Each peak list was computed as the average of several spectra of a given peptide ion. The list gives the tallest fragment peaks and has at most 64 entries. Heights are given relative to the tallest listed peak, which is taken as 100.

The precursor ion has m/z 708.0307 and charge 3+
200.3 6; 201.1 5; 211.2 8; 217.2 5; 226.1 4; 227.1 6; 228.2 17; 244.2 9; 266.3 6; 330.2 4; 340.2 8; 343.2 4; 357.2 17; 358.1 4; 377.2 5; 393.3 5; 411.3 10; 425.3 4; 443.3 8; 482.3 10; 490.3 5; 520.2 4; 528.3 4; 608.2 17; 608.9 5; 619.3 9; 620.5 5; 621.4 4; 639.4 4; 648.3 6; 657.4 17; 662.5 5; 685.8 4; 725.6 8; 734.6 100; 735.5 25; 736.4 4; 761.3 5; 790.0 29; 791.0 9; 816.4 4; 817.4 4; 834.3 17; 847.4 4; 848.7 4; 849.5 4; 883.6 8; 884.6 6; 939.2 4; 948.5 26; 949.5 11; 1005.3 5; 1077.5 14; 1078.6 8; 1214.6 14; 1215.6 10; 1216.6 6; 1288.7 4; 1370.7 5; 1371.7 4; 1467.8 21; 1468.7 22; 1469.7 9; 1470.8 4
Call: LNEVAQPGVHETLDELTTR (99%)
Modified residues: none | Chemical formula: C90H148N26O33 | Matched intensity: 60% | Bonds covered: 13 of 18 | Organism: Escherichia coli | Stretches of unproven order: A5-Q6, P7-G8, L13-D14, T17-R19
Peak labels:
b2-NH3: 211.2
b2: 228.2
b3-NH3: 340.2
b3: 357.2
b3 13C: 358.1
y3: 377.2
y4: 490.3
y10 2+: 608.2
y5: 619.3
y5 13C: 620.5
y11-H2O 2+: 648.3
y11 2+: 657.4
y13 2+: 734.6
y15 2+: 834.3
y7: 847.4
y16 2+: 883.6
y8: 948.5
y8 13C: 949.5
y18 2+: 1005.3
y9: 1077.5
y9 13C: 1078.6
y10: 1214.6
y10 13C: 1215.6
y13: 1467.8
y13 13C: 1468.7

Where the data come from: The material is from Escherichia coli. Acquired with HCD fragmentation. Fragments were measured at unit resolution, so match them within 0.5 m/z.